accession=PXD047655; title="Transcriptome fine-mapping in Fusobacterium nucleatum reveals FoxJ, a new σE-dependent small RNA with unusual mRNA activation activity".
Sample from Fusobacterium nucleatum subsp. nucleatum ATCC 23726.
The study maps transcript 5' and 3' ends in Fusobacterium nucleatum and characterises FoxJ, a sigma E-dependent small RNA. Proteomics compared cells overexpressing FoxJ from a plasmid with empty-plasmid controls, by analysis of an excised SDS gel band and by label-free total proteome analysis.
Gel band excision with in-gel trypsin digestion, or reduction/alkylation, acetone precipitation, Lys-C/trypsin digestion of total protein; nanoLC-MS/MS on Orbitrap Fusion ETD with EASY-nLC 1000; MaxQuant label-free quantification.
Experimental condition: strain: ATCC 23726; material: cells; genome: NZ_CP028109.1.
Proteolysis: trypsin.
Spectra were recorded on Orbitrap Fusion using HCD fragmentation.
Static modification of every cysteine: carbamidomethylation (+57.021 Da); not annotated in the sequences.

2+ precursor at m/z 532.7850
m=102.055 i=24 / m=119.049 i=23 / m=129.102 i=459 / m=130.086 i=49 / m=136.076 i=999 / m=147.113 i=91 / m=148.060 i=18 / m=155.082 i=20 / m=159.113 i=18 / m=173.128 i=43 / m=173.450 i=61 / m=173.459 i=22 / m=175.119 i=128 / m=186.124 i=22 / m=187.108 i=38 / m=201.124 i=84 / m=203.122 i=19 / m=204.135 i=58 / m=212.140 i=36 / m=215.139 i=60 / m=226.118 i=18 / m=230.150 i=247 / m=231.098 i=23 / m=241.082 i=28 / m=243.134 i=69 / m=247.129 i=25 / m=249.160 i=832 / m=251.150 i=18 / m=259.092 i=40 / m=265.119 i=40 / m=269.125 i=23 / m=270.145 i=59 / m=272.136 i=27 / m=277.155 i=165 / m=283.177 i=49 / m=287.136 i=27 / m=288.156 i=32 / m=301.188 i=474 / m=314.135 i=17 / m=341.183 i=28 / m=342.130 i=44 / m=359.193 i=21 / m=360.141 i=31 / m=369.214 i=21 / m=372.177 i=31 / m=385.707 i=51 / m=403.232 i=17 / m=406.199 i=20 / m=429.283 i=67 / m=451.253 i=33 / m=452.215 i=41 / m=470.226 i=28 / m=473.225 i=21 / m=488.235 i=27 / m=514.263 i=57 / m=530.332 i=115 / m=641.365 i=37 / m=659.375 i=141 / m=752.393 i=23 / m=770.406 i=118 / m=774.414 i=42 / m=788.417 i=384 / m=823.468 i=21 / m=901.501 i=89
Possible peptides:
  YLEETKPGK [99%]
PTMs: none | Precursor error: +0.4 ppm | Share of listed intensity explained: 84% | Bond coverage: 8 of 8 | Source protein: UTP--glucose-1-phosphate uridylyltransferase (galU, D5REW6) | Measured neutral mass: 1063.555 Da
Fragment matches:
- imm E, 102.06
- y1-H2O, 129.10
- y1-NH3, 130.09
- imm Y, 136.08
- y1, 147.11
- int. PG, 155.08
- y2-H2O, 186.12
- y2-NH3, 187.11
- y2, 204.14
- int. TK-H2O, 212.14
- int. LE-CO, 215.14
- int. TK, 230.15
- int. ET, 231.10
- int. EE-H2O, 241.08
- int. LE, 243.13
- a2, 249.16
- int. EE, 259.09
- b2, 277.16
- y3-H2O, 283.18
- y3, 301.19
- int. ETK-H2O, 341.18
- int. EET-H2O, 342.13
- int. ETK, 359.19
- int. EET, 360.14
- int. LEE, 372.18
- y7-H2O(2+), 385.71
- b3, 406.20
- y4, 429.28
- y8(2+), 451.25
- int. LEET, 473.23
- int. EETK, 488.24
- y5, 530.33
- y6-H2O, 641.37
- y6, 659.38
- y7-H2O, 770.41
- y7, 788.42
- y8, 901.50